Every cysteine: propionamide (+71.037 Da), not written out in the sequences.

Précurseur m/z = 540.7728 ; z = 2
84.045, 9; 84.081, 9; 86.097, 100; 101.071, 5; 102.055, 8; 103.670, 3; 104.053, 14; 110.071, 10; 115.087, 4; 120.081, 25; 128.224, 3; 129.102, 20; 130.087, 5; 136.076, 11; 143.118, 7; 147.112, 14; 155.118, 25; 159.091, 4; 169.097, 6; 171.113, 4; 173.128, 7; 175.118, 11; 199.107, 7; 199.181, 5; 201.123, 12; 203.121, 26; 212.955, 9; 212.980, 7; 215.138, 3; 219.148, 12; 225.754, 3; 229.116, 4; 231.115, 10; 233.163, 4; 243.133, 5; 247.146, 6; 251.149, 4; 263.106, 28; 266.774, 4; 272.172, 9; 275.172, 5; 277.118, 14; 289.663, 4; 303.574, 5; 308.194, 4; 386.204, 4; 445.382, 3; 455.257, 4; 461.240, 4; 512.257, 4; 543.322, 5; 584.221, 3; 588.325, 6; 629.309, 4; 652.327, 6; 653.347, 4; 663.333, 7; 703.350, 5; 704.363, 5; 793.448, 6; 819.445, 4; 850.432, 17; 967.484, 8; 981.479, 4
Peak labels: Imm-E-H2O at 84.045; Imm-K-NH3 at 84.081; Imm-L/I at 86.097; Imm-Q at 101.071; Imm-E at 102.055; Imm-M at 104.053; Imm-F at 120.081; y1-H2O at 129.102; y1-NH3 at 130.087; y1 at 147.112; a2 at 203.121; b2 at 231.115; y2 at 275.172; y3-H2O at 386.204; y5 at 588.325; y6 at 703.350; y7 at 850.432; y8 at 981.479
Top hit: VMFDALEQK [0.99]
Elemental formula: C48H77N11O15S | Monoisotopic mass: 1079.5321 Da | Explained intensity: 48% | Protein match: Ubiquitin carboxyl-terminal hydrolase 47 (USP47, A0A3Q1NK97) | Protein's organism: Bos taurus | Order not fixed by the main ion series: A5-E7

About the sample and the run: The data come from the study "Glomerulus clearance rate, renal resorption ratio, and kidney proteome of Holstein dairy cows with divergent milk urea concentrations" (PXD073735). Taxon: Bos taurus. Conditions of this sample: strain: German Holstein; material: kidney cortex and medulla; medium: total mixed ration, 15% crude protein. Proteins were proteolysed with trypsin. The measurements were made on Q Exactive HF.